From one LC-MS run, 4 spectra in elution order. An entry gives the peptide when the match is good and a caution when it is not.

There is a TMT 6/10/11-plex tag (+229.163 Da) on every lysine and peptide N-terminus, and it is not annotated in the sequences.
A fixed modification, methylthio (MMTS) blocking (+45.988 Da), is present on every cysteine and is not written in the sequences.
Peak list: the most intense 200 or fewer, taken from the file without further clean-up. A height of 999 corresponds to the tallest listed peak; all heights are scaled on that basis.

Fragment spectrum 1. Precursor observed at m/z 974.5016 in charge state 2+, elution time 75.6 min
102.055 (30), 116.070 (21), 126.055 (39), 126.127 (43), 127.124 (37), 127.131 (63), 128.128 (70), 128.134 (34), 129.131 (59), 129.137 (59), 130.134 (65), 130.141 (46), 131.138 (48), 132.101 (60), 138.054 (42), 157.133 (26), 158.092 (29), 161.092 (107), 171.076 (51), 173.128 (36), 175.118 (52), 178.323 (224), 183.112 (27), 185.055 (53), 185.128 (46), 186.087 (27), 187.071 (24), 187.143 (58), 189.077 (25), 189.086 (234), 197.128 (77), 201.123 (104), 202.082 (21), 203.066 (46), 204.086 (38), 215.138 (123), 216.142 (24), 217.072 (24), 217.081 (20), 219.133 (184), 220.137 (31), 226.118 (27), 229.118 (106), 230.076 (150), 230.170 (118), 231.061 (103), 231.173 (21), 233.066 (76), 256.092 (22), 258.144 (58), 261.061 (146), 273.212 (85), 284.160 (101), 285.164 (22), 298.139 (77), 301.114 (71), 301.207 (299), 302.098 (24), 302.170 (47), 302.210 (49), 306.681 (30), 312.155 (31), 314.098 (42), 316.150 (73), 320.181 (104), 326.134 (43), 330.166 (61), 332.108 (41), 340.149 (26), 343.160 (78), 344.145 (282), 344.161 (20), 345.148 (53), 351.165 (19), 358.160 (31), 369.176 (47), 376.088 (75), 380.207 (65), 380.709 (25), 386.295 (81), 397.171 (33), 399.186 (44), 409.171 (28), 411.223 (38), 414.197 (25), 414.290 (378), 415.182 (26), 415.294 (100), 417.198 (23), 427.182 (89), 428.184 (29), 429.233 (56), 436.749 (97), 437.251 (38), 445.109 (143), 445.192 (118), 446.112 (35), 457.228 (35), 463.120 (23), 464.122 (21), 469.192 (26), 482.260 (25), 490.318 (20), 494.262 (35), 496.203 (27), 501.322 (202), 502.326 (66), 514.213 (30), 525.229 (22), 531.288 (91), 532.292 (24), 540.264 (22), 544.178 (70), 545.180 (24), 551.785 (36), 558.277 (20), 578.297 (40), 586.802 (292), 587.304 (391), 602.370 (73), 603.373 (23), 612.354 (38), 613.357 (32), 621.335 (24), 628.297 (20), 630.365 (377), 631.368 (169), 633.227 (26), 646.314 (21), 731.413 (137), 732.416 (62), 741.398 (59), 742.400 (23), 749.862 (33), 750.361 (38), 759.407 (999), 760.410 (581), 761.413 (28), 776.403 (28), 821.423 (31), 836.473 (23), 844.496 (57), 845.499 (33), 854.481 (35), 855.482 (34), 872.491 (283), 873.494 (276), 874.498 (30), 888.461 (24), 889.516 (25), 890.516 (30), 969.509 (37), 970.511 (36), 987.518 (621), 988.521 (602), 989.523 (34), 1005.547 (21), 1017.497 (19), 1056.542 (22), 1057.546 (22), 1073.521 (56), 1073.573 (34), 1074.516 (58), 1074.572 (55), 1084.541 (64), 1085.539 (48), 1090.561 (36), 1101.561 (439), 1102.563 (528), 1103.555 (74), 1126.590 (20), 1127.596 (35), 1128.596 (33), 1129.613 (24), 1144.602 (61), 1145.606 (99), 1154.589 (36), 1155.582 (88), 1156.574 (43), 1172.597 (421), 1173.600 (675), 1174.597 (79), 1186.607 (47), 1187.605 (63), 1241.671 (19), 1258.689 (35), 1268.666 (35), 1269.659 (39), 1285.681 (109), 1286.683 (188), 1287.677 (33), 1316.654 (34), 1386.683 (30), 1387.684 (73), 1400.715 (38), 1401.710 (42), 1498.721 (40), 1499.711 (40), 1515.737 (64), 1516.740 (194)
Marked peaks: 102.055 imm. E, 126.127 tag reporter, 127.124 tag reporter, 127.131 tag reporter, 128.128 tag reporter, 128.134 tag reporter, 129.131 tag reporter, 129.137 tag reporter, 130.134 tag reporter, 130.141 tag reporter, 131.138 tag reporter, 132.101 y1, 157.133 int AL-CO, 158.092 int NA-CO, 161.092 int TS-CO, 171.076 int TS-H2O, 185.128 int AL, 186.087 int NA, 187.143 int IT-CO, 189.086 int TS, 197.128 int IT-H2O, 201.123 y2-H2O, 202.082 int DN-CO, 203.066 int N[+0.9840]D-CO, 215.138 int IT, 216.142 int IT M+1, 217.081 int SE, 219.133 y2, 220.137 y2 M+1, 229.118 int LD, 230.076 int DN, 230.170 whole tag, 231.061 int N[+0.9840]D, 231.173 whole tag M+1, 273.212 a1, 301.114 int DNA, 301.207 b1, 302.170 y3-H2O, 302.210 b1 M+1, 312.155 int ISE-H2O, 320.181 y3, 330.166 int ISE, 340.149 int ELD-H2O, 343.160 int LDN, 344.145 int LN[+0.9840]D, 344.161 int LDN M+1, 345.148 int LN[+0.9840]D M+1, 358.160 int ELD, 386.295 a2, 414.197 int LDNA, 414.290 b2, 415.182 int ALN[+0.9840]D, 415.294 b2 M+1, 417.198 int DITS, 445.192 int N[+0.9840]DIT, 457.228 int LN[+0.9840]DI, 501.322 b3, 502.326 b3 M+1, 602.370 a4, 603.373 a4 M+1, 612.354 b4-H2O, 630.365 b4, 631.368 b4 M+1, 731.413 a5, 732.416 a5 M+1, 741.398 b5-H2O, 742.400 b5-H2O M+1, 759.407 b5, 760.410 b5 M+1, 761.413 b5 M+2, 776.403 y7, 844.496 a6, 845.499 a6 M+1, 854.481 b6-H2O, 855.482 b6-H2O M+1, 872.491 b6, 873.494 b6 M+1, 874.498 b6 M+2, 969.509 b7-H2O, 970.511 b7-H2O M+1, 987.518 b7, 988.521 b7 M+1, 989.523 b7 M+2, 1073.573 a8, 1084.541 b8-NH3, 1085.539 b8-NH3 M+1, 1101.561 b8, 1102.563 b8 M+1, 1144.602 a9, 1154.589 b9-H2O, 1172.597 b9, 1268.666 b10-NH3, 1269.659 b10-NH3 M+1, 1285.681 b10, 1400.715 b11, 1401.710 b11 M+1, 1498.721 b12-NH3, 1499.711 b12-NH3 M+1, 1515.737 b12
Match: AISEELDNALN[+0.9840]DITSL [0.95]
Mass error: -0.0 ppm
Neutral mass: 1946.989 Da
Stretches of unproven order: none

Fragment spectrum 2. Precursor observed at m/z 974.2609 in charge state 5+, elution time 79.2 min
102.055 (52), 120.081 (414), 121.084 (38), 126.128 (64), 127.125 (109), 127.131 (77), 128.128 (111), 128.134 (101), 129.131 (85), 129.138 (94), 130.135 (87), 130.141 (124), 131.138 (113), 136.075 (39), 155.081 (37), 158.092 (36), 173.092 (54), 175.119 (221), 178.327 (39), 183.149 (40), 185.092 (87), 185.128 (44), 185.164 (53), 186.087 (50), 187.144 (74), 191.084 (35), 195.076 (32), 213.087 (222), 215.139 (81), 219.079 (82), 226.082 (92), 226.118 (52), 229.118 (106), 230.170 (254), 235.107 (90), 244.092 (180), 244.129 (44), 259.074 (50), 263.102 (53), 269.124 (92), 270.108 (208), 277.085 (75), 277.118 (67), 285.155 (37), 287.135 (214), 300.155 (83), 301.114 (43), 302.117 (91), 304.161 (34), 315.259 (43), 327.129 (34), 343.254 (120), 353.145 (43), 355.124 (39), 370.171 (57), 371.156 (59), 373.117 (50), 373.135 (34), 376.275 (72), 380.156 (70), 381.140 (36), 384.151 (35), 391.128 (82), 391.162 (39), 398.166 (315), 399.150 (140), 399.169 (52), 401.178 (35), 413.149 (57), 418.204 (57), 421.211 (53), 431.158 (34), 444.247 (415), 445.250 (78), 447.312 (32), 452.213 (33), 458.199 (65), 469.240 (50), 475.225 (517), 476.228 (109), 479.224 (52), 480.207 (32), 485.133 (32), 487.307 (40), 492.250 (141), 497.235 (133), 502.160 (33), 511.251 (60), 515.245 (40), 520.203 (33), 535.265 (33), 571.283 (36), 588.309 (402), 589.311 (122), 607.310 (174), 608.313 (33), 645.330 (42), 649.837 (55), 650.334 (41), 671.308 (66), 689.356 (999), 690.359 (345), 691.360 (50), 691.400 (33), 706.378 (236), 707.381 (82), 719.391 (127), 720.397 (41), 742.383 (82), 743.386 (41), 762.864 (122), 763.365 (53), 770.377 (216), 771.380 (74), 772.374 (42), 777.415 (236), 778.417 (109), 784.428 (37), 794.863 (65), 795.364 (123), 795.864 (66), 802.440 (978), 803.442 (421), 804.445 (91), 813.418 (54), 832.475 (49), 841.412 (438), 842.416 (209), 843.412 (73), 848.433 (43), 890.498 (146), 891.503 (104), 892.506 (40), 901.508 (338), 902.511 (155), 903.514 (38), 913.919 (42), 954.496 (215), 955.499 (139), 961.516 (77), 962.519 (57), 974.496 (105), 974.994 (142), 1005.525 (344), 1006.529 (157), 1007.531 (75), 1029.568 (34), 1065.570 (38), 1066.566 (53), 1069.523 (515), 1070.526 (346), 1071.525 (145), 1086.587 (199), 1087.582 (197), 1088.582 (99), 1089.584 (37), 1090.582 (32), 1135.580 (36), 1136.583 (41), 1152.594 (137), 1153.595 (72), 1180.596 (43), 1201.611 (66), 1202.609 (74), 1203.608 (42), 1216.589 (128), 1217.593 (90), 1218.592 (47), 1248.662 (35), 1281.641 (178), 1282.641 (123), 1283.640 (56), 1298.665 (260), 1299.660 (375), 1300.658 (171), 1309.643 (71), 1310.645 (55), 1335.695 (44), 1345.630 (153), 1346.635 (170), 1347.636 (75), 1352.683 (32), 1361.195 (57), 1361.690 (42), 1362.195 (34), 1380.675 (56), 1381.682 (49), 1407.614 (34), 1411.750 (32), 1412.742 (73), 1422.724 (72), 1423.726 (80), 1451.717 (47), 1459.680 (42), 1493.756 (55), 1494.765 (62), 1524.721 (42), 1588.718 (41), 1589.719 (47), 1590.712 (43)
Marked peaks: 102.055 imm. E, 120.081 imm. F, 121.084 imm. F M+1, 126.128 tag reporter, 127.125 tag reporter, 127.131 tag reporter, 128.128 tag reporter, 128.134 tag reporter, 129.131 tag reporter, 129.138 tag reporter, 130.135 tag reporter, 130.141 tag reporter, 131.138 tag reporter, 136.075 imm. Y, 158.092 y1-NH3, 175.119 y1, 226.118 int ATA-H2O, 230.170 whole tag, 244.129 int ATA, 270.108 int PDG, 285.155 int GQV, 287.135 y2-NH3, 300.155 int ALD, 301.114 int DGQ, 304.161 y2, 315.259 a1, 343.254 b1, 391.162 int M[+15.9949]ATA, 398.166 int PDGQ, 399.169 int PDGQ M+1, 401.178 y3-NH3, 418.204 y3, 458.199 y4-NH3, 475.225 y4, 476.228 y4 M+1, 492.250 b2, 497.235 int PDGQV, 520.203 int DFEQ, 571.283 y5-NH3, 588.309 y5, 589.311 y5 M+1, 649.837 y12 2+, 650.334 y12 2+ M+1, 689.356 y6, 690.359 y6 M+1, 691.360 y6 M+2, 706.378 y13 2+, 784.428 y7-H2O, 802.440 y7, 803.442 y7 M+1, 804.445 y7 M+2, 901.508 y8, 902.511 y8 M+1, 903.514 y8 M+2, 1029.568 y9, 1065.570 y17-H2O 2+, 1086.587 y10, 1087.582 y10 M+1, 1088.582 y10 M+2, 1089.584 y10 M+3, 1201.611 y11, 1202.609 y11 M+1, 1203.608 y11 M+2, 1281.641 y12-NH3, 1282.641 y12-NH3 M+1, 1283.640 y12-NH3 M+2, 1298.665 y12, 1299.660 y12 M+1, 1300.658 y12 M+2, 1361.195 y23-NH3 2+, 1361.690 y23-NH3 2+ M+1, 1362.195 y23-NH3 2+ M+2, 1411.750 y13, 1412.742 y13 M+1
Match: LCY[+79.9663]VALDFEQEM[+15.9949]ATAASSSSLEKSYELPDGQVITIGNER isolated at M+2 [0.50]; alternatively LCY[+79.9663]VALDFEQ[+0.9840]EM[+15.9949]ATAASSSSLEKSYELPDGQVITIGNER isolated at M+1 [0.15]
Neutral mass: 4866.268 Da (M+2 peak)

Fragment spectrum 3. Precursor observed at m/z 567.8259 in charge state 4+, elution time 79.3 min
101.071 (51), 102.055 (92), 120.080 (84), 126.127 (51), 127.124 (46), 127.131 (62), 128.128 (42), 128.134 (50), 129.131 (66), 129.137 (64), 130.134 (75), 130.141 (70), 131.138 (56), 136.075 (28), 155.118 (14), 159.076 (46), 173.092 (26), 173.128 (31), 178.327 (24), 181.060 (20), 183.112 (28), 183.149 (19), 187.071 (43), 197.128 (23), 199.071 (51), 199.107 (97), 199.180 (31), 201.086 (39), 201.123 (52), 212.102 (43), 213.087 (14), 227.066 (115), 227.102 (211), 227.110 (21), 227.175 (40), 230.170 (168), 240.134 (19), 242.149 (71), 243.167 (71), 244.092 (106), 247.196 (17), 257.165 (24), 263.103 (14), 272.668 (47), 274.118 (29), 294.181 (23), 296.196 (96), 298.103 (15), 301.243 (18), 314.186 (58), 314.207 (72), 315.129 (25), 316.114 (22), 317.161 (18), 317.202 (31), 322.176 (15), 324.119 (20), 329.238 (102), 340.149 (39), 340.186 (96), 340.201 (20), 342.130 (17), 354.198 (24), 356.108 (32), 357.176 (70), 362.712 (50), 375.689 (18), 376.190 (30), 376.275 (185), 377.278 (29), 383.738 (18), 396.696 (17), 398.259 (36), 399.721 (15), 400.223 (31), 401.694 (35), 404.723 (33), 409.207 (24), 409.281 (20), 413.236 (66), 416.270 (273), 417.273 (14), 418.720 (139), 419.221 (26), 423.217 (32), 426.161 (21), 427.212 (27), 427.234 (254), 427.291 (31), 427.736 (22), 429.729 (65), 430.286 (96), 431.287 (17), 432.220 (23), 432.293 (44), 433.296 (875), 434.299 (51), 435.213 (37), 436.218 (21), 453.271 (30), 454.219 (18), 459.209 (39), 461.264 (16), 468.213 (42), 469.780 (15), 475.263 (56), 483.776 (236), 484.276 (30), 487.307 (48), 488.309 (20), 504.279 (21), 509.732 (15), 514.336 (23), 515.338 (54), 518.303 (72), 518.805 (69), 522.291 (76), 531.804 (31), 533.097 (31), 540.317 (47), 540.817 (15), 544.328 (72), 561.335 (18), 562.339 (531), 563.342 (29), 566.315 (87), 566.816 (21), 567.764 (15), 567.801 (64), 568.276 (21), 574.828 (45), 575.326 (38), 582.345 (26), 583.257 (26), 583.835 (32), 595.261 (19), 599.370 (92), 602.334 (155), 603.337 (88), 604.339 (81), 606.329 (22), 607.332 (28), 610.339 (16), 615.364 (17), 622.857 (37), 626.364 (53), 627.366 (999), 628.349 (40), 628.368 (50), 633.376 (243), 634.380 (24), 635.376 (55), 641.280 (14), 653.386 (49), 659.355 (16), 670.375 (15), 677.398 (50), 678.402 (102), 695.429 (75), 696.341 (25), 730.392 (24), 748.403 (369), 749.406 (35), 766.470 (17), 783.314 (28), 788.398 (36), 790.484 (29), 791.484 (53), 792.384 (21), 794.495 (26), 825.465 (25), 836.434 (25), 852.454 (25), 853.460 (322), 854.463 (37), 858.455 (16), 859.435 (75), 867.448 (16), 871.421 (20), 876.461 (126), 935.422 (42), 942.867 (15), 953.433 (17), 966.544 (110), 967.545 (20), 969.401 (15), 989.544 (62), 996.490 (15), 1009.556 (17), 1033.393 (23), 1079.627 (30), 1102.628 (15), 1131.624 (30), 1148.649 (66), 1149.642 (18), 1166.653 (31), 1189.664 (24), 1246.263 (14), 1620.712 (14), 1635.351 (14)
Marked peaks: 101.071 imm. Q, 102.055 imm. E, 126.127 tag reporter, 127.124 tag reporter, 127.131 tag reporter, 128.128 tag reporter, 128.134 tag reporter, 129.131 tag reporter, 129.137 tag reporter, 130.134 tag reporter, 130.141 tag reporter, 131.138 tag reporter, 159.076 int N[+0.9840]A-CO, 173.092 int AE-CO, 173.128 int LS-CO, 183.112 int LS-H2O, 187.071 int N[+0.9840]A, 199.107 int PE-CO, 199.180 int LL-CO, 201.086 int AE, 201.123 int LS, 212.102 int PN, 227.102 int PE, 227.175 int LL, 230.170 whole tag, 242.149 int LQ, 244.092 int QN[+0.9840], 272.668 y3-H2O 2+, 296.196 int LLS-H2O, 298.103 int N[+0.9840]AE-H2O, 301.243 a1, 314.207 int LLS, 315.129 int QN[+0.9840]A, 316.114 int N[+0.9840]AE, 322.176 int PEL-H2O, 329.238 b1, 340.186 int PEL, 357.176 int LQN[+0.9840], 376.275 y1, 377.278 y1 M+1, 398.259 b2-H2O, 416.270 b2, 417.273 b2 M+1, 427.291 int LLSL, 429.729 y6-H2O 2+, 433.296 y2, 434.299 y2 M+1, 453.271 int PELL, 544.328 y3-H2O, 562.339 y3, 563.342 y3 M+1, 599.370 a4, 610.339 b4-NH3, 615.364 y4-H2O, 627.366 b4, 628.368 b4 M+1, 633.376 y4, 634.380 y4 M+1, 653.386 int PELLSL, 730.392 y5-H2O, 748.403 y5, 749.406 y5 M+1, 825.465 a6, 836.434 b6-NH3, 853.460 b6, 854.463 b6 M+1, 858.455 y6-H2O, 859.435 y6-NH3, 876.461 y6, 966.544 b7, 967.545 b7 M+1, 989.544 y7, 1079.627 b8, 1102.628 y8, 1148.649 b9-H2O, 1166.653 b9, 1189.664 y9
Match: VSPNPELLSLLQN[+0.9840]AEGK [0.98]
Mass error: -1.5 ppm
Neutral mass: 2267.274 Da
Stretches of unproven order: P3-N4, P5-E6

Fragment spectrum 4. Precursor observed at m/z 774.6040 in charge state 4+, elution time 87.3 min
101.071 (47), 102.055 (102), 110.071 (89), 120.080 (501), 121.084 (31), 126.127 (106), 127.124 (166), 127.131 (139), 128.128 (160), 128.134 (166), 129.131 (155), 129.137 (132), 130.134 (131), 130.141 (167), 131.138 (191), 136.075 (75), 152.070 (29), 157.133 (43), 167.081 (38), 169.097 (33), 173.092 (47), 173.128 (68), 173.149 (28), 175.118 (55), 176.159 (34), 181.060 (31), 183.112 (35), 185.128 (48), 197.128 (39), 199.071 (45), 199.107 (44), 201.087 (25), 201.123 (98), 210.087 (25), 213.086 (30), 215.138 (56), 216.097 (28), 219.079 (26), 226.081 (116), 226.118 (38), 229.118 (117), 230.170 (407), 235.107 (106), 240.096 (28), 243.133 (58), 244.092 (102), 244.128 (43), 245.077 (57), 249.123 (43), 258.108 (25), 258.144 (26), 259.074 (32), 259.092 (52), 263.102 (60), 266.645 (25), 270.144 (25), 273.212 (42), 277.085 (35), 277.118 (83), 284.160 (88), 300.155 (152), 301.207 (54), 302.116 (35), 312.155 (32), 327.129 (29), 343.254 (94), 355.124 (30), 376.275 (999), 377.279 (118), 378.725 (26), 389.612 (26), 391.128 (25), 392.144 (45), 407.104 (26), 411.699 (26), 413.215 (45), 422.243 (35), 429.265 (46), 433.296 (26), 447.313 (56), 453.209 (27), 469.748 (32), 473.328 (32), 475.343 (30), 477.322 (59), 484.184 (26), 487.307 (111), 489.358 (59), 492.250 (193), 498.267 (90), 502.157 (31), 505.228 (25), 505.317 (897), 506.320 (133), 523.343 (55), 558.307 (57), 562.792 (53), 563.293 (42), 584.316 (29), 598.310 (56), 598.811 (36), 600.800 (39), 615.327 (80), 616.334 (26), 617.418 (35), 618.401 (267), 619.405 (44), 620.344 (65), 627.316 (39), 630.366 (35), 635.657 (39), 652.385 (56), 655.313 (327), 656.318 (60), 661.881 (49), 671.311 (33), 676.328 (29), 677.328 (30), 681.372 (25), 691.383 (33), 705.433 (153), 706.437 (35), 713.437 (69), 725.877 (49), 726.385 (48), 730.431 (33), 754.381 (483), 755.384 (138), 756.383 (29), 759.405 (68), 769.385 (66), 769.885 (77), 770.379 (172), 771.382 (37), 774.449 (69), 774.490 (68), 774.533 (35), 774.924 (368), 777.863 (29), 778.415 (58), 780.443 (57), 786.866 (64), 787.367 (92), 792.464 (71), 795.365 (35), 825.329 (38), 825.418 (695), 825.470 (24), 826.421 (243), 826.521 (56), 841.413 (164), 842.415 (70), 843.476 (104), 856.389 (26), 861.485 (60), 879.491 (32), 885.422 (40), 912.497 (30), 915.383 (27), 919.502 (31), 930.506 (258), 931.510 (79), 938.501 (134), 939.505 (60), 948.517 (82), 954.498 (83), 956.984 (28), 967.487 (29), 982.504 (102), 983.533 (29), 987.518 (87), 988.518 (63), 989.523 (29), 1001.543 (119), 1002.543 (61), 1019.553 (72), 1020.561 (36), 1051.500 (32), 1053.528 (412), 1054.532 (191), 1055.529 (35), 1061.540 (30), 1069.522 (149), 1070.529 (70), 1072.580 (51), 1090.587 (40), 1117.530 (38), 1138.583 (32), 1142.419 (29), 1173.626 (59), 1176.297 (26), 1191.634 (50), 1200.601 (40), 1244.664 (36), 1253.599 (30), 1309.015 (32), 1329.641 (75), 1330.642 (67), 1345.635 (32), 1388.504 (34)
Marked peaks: 101.071 imm. Q, 102.055 imm. E, 120.080 imm. F, 121.084 imm. F M+1, 126.127 tag reporter, 127.124 tag reporter, 127.131 tag reporter, 128.128 tag reporter, 128.134 tag reporter, 129.131 tag reporter, 129.137 tag reporter, 130.134 tag reporter, 130.141 tag reporter, 131.138 tag reporter, 136.075 imm. Y, 157.133 int AL-CO, 173.092 int AT, 173.128 int SL-CO, 183.112 int SL-H2O, 185.128 int AL, 201.123 int SL, 215.138 int LE-CO, 219.079 int M[+15.9949]A, 226.118 int ATA-H2O, 229.118 int LD, 230.170 whole tag, 235.107 int DF-CO, 240.096 int EQ-H2O, 243.133 int LE, 244.128 int ATA, 249.123 int FE-CO, 258.108 int EQ, 259.074 int EM[+15.9949]-H2O, 263.102 int DF, 277.085 int EM[+15.9949], 277.118 int FE, 300.155 int ALD, 343.254 b1, 376.275 y1, 377.279 y1 M+1, 392.144 int DFE, 487.307 y2-H2O, 492.250 b2, 505.228 int LDFE, 505.317 y2, 506.320 y2 M+1, 618.401 y3, 619.405 y3 M+1, 627.316 a3, 655.313 b3, 656.318 b3 M+1, 705.433 y4, 706.437 y4 M+1, 726.385 a4, 754.381 b4, 755.384 b4 M+1, 756.383 b4 M+2, 769.885 y13-H3PO4 2+, 792.464 y5, 825.418 b5, 826.421 b5 M+1, 861.485 y6-H3PO4, 938.501 b6, 939.505 b6 M+1, 948.517 y7-H3PO4, 1019.553 y8-H3PO4, 1020.561 y8-H3PO4 M+1, 1053.528 b7, 1054.532 b7 M+1, 1055.529 b7 M+2, 1090.587 y9-H3PO4, 1117.530 y8, 1191.634 y10-H3PO4, 1200.601 b8, 1329.641 b9, 1330.642 b9 M+1
Match: LCYVALDFEQEM[+15.9949]ATAASS[+79.9663]SSLEK isolated at M+2 [0.60]; alternatively LCYVALDFEQEM[+15.9949]ATAAS[+79.9663]SSSLEK isolated at M+2 [0.15]; alternatively LCYVALDFEQ[+0.9840]EM[+15.9949]ATAAS[+79.9663]SSSLEK isolated at M+1 [0.10]
Neutral mass: 3094.387 Da (M+2 peak)

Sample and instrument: Species sampled: Mus musculus. Proteolytic enzyme: trypsin. For these measurements the instrument was Orbitrap Fusion Lumos.